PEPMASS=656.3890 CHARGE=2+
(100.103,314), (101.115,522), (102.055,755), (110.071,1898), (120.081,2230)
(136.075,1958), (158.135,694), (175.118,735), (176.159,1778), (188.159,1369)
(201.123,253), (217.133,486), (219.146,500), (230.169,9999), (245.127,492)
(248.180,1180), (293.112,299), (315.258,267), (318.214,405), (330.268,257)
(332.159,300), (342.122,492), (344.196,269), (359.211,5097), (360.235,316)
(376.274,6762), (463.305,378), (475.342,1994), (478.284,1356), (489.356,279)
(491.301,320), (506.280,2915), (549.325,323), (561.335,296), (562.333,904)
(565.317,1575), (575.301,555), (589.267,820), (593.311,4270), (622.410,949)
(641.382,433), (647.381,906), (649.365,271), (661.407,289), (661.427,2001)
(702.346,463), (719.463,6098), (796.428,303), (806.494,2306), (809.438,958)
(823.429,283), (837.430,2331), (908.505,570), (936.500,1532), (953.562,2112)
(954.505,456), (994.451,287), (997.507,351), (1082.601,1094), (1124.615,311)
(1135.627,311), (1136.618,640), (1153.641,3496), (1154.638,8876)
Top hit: [TMT6plex]-EFSPFVK[TMT6plex]
Estimated confidence: high, 99%
Monoisotopic mass: 1310.7640 Da
Matched intensity: 61%
Bonds covered: 6 of 6
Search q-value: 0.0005
Protein match: Glycine--tRNA ligase (NEMVEDRAFT_v1g162025, A7RRU7)
Residues the ladder does not order: none
Peak annotations: 102.055 -> E immonium, 120.081 -> F immonium, 217.133 -> int(PF-CO), 230.169 -> tag ion, 245.127 -> int(PF), 332.159 -> int(FSP), 344.196 -> int(PFV), 359.211 -> b(1)+, 360.235 -> y(4)++, 376.274 -> y(1)+, 475.342 -> y(2)+, 478.284 -> a(2)+, 506.280 -> b(2)+, 565.317 -> a(3)+, 575.301 -> b(3)-H2O+, 593.311 -> b(3)+, 622.410 -> y(3)+, 647.381 -> precursor-H2O++, 719.463 -> y(4)+, 806.494 -> y(5)+, 809.438 -> a(5)+, 837.430 -> b(5)+, 908.505 -> a(6)+, 936.500 -> b(6)+, 953.562 -> y(6)+

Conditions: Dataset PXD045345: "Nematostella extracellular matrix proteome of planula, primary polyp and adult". The specimen is from Nematostella vectensis. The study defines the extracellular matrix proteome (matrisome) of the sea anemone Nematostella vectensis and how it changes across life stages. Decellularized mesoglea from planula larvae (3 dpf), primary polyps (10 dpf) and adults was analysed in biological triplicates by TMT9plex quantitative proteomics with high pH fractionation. Experimental condition: material: decellularized mesoglea (extracellular matrix). Proteolytic enzyme: trypsin. Which instrument? Q Exactive.